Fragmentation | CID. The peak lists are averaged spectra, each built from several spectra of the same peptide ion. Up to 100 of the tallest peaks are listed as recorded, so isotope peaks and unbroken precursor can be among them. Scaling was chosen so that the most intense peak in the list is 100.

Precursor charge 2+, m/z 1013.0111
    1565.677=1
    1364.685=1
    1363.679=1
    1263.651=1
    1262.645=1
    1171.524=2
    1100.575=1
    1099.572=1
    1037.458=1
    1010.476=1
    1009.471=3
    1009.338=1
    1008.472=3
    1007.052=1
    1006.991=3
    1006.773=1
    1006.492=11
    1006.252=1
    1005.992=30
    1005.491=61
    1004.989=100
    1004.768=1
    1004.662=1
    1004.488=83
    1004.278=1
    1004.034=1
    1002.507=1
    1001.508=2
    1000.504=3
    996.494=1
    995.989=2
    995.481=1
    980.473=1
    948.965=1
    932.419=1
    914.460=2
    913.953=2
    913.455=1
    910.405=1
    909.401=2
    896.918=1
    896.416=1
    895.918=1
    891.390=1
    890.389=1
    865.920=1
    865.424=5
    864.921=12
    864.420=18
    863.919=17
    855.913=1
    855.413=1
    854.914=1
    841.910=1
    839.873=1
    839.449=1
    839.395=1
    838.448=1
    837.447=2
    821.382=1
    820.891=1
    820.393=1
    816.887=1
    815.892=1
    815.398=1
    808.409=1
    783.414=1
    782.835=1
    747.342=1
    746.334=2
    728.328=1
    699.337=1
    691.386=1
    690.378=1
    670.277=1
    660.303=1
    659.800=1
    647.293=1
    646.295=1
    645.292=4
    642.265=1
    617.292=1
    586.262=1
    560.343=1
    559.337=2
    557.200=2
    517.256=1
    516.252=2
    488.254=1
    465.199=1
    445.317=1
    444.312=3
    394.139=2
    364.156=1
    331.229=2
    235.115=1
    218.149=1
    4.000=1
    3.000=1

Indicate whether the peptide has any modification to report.
None to report.

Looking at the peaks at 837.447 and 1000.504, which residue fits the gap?
It works out to 163.057, which fits tyrosine (Y) (residue mass 163.063).

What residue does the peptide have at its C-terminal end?
K = lysine.

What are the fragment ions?
  218.149 y2
  235.115 int. PH
  331.229 y3
  364.156 int. PHE
  394.139 int. FMD
  444.312 y4
  445.317 y4 13C
  465.199 int. PHET
  516.252 b5-NH3
  517.256 b5-NH3 13C
  557.200 int. YFMD
  559.337 y5
  560.343 y5 13C
  586.262 b10-NH3^2+
  645.292 b6-NH3
  646.295 b6-NH3 13C
  647.293 b6-NH3 13C2
  659.800 b11-NH3^2+
  660.303 b11-NH3^2+ 13C
  690.378 y6
  691.386 y6 13C
  746.334 b7-NH3
  747.342 b7-NH3 13C
  782.835 b13-NH3^2+
  815.398 y13^2+
  815.892 y13^2+ 13C
  837.447 y7
  838.448 y7 13C
  854.914 y14-H2O^2+
  855.413 y14-H2O^2+ 13C
  855.913 y14-H2O^2+ 13C2
  863.919 y14^2+
  864.420 y14^2+ 13C
  864.921 y14^2+ 13C2
  865.424 y14^2+ 13C3
  895.918 b15-NH3^2+
  896.416 b15-NH3^2+ 13C
  896.918 b15-NH3^2+ 13C2
  909.401 b8-NH3
  910.405 b8-NH3 13C
  913.455 y15^2+
  913.953 y15^2+ 13C
  914.460 y15^2+ 13C2
  948.965 y16^2+
  1000.504 y8
  1001.508 y8 13C
  1002.507 y8 13C2
  1004.488 prec-NH3^2+
  1004.989 prec-NH3^2+ 13C
  1005.491 prec-NH3^2+ 13C2
  1005.992 prec-NH3^2+ 13C3
  1008.472 b9-NH3
  1009.471 b9-NH3 13C
  1010.476 b9-NH3 13C2
  1099.572 y9
  1100.575 y9 13C
  1171.524 b10-NH3
  1262.645 y10
  1263.651 y10 13C
  1363.679 y11
  1364.685 y11 13C

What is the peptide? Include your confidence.
1. QAVPHETYVYFMDLLAK | 99%